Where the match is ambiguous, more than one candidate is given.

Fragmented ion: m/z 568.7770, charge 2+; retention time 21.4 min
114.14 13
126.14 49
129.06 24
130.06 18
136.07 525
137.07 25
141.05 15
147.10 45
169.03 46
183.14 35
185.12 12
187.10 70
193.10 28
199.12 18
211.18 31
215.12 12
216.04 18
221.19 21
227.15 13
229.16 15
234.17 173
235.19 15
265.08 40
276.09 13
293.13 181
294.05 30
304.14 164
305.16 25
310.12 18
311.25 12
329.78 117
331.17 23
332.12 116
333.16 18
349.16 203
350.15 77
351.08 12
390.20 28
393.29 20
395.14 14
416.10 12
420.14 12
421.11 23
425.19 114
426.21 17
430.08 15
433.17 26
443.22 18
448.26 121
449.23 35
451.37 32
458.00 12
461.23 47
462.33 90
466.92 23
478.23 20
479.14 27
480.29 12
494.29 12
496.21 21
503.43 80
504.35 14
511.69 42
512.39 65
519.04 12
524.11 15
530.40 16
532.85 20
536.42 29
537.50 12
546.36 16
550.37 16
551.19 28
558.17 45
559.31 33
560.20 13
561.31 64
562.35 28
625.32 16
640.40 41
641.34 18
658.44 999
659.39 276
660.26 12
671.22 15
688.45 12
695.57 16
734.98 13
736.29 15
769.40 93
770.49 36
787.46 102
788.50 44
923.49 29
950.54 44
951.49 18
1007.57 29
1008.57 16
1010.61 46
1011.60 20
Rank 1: EGYEPLVDSK (99%)
Chemical formula: C50H77N11O19; Monoisotopic mass: 1135.5397 Da; Precursor error: -0.2 ppm; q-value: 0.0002; Protein: DNA-directed RNA polymerase subunit omega (rpoZ, Q725M7); Residues: 32-41; Protein's organism: Nitratidesulfovibrio vulgaris; Residues whose order the peaks leave open: none
Interpreted peaks:
mz,ion
129.06,y(1)-H2O+
136.07,imm Y
147.10,y(1)+
169.03,b(2)-H2O+
187.10,b(2)+
234.17,y(2)+
329.78,y(6)++
331.17,y(3)-H2O+
332.12,b(3)-H2O+ or y(3)-NH3+
349.16,y(3)+
350.15,b(3)+
351.08,b(3)+ isotope
448.26,y(4)+
449.23,y(4)+ isotope
461.23,b(4)-H2O+
479.14,b(4)+
558.17,b(5)-H2O+
561.31,y(5)+
562.35,y(5)+ isotope
640.40,y(6)-H2O+
658.44,y(6)+
659.39,y(6)+ isotope
769.40,y(7)-H2O+
787.46,y(7)+
950.54,y(8)+
951.49,y(8)+ isotope
1007.57,y(9)+
1008.57,y(9)+ isotope

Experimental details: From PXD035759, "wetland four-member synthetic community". Cleavage enzyme: trypsin. Mass spectrometer LTQ Orbitrap Elite, fragmentation HCD. Fragment masses are of low resolution, good to about 0.5 m/z.